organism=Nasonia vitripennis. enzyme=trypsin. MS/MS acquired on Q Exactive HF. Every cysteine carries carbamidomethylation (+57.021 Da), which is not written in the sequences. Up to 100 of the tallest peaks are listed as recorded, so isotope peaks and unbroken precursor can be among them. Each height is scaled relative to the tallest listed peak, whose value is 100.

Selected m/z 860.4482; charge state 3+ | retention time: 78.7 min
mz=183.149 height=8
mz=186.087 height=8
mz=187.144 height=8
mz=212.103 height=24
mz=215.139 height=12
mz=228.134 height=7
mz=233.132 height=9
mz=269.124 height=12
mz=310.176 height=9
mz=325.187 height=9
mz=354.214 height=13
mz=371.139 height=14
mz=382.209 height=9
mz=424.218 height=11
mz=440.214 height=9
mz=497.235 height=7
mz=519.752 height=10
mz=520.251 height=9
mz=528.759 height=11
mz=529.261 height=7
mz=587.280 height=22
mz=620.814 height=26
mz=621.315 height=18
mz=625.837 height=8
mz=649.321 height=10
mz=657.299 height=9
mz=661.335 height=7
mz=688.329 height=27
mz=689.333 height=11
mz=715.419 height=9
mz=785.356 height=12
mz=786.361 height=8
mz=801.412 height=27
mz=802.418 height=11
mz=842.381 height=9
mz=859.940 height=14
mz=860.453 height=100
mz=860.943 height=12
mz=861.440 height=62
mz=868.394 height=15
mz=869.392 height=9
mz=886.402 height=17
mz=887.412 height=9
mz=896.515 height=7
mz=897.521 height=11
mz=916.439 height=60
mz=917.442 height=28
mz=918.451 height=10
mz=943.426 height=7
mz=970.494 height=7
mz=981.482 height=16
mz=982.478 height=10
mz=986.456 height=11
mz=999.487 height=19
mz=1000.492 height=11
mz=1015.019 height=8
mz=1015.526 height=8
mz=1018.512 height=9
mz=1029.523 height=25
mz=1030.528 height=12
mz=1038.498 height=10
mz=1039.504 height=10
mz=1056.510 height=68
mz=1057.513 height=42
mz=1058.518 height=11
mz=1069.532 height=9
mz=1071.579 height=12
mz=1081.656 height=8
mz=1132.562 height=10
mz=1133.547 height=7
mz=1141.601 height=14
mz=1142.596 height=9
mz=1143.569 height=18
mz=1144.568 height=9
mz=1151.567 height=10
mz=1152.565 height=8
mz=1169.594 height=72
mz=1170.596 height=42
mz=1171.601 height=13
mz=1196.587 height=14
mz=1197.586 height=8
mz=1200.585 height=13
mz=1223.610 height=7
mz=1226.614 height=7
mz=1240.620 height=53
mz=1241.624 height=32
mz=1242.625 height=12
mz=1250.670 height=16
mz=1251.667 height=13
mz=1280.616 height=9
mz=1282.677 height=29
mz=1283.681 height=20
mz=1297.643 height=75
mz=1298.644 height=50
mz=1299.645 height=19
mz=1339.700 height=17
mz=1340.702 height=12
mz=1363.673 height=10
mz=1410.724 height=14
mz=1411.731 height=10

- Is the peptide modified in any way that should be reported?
  No modification to report.

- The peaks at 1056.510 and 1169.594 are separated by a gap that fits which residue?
  Delta = 113.084; match: leucine or isoleucine (L/I) (residue mass 113.084).

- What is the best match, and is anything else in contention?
  GYLHGEQTIGLIGPNIDLTYNYK (confidence 90%)

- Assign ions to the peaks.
  internal TI-CO at 187.144; internal PN at 212.103; internal TI at 215.139; internal NI at 228.134; internal GPN at 269.124; y2+ at 310.176; internal PNI at 325.187; internal IGPN at 382.209; y3+ at 424.218; internal PNID at 440.214; b10-H2O++ at 519.752; b10-H2O++ isotope at 520.251; b10++ at 528.759; b10++ isotope at 529.261; y4+ at 587.280; y10++ at 620.814; y10++ isotope at 621.315; y11++ at 649.321; b6+ at 657.299; y5+ at 688.329; y5+ isotope at 689.333; b7+ at 785.356; b7+ isotope at 786.361; y6+ at 801.412; y6+ isotope at 802.418; b8-H2O+ at 868.394; b8-H2O+ isotope at 869.392; b8+ at 886.402; b8+ isotope at 887.412; y7+ at 916.439; y7+ isotope at 917.442; y7+ 2nd isotope at 918.451; b9-H2O+ at 981.482; b9-H2O+ isotope at 982.478; b9+ at 999.487; b9+ isotope at 1000.492; y8+ at 1029.523; y8+ isotope at 1030.528; b10-H2O+ at 1038.498; b10-H2O+ isotope at 1039.504; b10+ at 1056.510; b10+ isotope at 1057.513; b10+ 2nd isotope at 1058.518; a11+ at 1141.601; a11+ isotope at 1142.596; y9+ at 1143.569; y9+ isotope at 1144.568; b11+ at 1169.594; b11+ isotope at 1170.596; b11+ 2nd isotope at 1171.601; y10+ at 1240.620; y10+ isotope at 1241.624; y10+ 2nd isotope at 1242.625; y11-NH3+ at 1280.616; b12+ at 1282.677; b12+ isotope at 1283.681; y11+ at 1297.643; y11+ isotope at 1298.644; y11+ 2nd isotope at 1299.645; b13+ at 1339.700; b13+ isotope at 1340.702; y12+ at 1410.724; y12+ isotope at 1411.731

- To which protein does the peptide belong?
  NADH-ubiquinone oxidoreductase 75 kDa subunit, mitochondrial (A0A7M7R297), residues 431 to 453; the same sequence is also encoded elsewhere (other genes: 3).

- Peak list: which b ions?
  b6, b7, b8, b9, b10, b11, b12 and b13.

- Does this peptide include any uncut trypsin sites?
  The peptide contains none.